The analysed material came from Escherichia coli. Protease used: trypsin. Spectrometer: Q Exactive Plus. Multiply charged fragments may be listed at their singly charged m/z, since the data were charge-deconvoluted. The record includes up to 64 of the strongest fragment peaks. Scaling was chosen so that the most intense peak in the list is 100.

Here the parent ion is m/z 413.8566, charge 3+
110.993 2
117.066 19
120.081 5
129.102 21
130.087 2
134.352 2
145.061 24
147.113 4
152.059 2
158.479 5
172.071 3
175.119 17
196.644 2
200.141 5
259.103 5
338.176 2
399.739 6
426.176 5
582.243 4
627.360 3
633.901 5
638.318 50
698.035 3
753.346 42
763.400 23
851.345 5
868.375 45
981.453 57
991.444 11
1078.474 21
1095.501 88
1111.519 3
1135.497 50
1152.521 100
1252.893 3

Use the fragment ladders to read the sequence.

Precursor m/z 413.8566, charge 3+, neutral mass 1238.548 Da.

The y-ion series, read from the C-terminus, with a start of 19.018 (water plus a proton):
y1 175.119: +156.101 = R
y 638.318: +463.199 = a gap of unknown composition
y 753.346: +115.028 = D
y 868.375: +115.029 = D
y 981.453: +113.078 = L/I
y 1095.501: +114.048 = N
y 1152.521: +57.020 = G
Going from the last y ion to the whole peptide (MH+): 87.03 = S

b-ion ladder, read starting at the N-terminus, from a single proton (1.007):
b2 145.061: +144.054 = a gap that could be G + S
b3 259.103: +114.042 = N

These singly charged ions give only part of the sequence: SGNLDD(463.199 Da)R. Leu and Ile weigh the same, so both are written L.

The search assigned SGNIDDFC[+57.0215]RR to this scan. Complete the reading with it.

The gap of 463.199 is FC[+57.0215]R, calculated 463.200.
The peptide's calculated mass is 1238.546 Da.

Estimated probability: 0.99
What each peak is:
| m/z | ion |
|---|---|
| 175.119 | y1 |
| 638.318 | y4 |
| 753.346 | y5 |
| 868.375 | y6 |
| 981.453 | y7 |
| 1095.501 | y8 |
| 1152.521 | y9 |
| 145.061 | b2 |
| 259.103 | b3 |
| 851.345 | y6-NH3 |
| 426.176 | y6-NH3^2+ |
| 1078.474 | y8-NH3 |
| 1135.497 | y9-NH3 |
| 117.066 | a2 |
| 172.071 | internal-GN |
| 120.081 | imm F |